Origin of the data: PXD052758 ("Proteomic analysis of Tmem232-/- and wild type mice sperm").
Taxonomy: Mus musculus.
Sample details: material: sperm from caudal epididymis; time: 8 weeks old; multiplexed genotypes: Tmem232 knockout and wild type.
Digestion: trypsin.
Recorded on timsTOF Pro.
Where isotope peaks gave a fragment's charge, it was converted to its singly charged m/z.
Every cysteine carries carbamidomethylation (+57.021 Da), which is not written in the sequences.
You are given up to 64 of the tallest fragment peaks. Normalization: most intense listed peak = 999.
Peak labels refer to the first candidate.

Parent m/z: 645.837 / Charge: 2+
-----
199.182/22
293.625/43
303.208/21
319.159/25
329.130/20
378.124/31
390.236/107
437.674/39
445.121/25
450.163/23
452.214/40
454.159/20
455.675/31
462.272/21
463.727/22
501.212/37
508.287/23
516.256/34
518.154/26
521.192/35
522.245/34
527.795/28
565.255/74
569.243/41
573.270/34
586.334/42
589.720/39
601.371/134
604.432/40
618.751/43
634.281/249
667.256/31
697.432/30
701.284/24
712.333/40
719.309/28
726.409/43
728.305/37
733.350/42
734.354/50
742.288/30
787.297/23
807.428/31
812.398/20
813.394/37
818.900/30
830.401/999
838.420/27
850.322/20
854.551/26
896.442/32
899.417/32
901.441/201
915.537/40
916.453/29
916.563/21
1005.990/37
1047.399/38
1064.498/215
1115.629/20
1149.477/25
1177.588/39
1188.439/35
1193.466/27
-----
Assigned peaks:
- a(2), 199.18
- b(3), 390.24
- y(6), 634.28
- y(7), 733.35
- y(8)-H2O, 812.40
- y(8), 830.40
- y(9), 901.44
- y(10), 1064.50
- y(11), 1177.59
First choice: ILYAPVGSEADR
Certainty: firm, 99%
Formula: C57H91N15O19
Matched intensity: 50%
Bonds covered: 6 of 11
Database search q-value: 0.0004